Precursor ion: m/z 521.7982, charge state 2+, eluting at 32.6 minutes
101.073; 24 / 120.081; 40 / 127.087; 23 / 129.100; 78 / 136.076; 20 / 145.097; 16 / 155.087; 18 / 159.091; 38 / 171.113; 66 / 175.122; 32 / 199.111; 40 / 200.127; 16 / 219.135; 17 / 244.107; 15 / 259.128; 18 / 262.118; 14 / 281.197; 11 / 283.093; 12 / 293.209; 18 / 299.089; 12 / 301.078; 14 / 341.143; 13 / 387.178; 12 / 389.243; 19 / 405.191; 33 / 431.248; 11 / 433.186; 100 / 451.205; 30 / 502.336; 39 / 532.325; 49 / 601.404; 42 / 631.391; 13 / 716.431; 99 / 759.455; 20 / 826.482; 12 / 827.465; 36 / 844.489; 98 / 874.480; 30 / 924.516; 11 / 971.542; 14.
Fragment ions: y1 at 175.12 | y4 at 502.34 | y5 at 601.40 | y6 at 716.43 | y7 at 844.49 | b2 at 199.11 | y7-H2O at 826.48 | y7-NH3 at 827.47 | a2 at 171.11
Possible identities: {"[Delta:H(2)C(2)]-TAQDVLTIR": "35%"}

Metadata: The digesting enzyme was trypsin.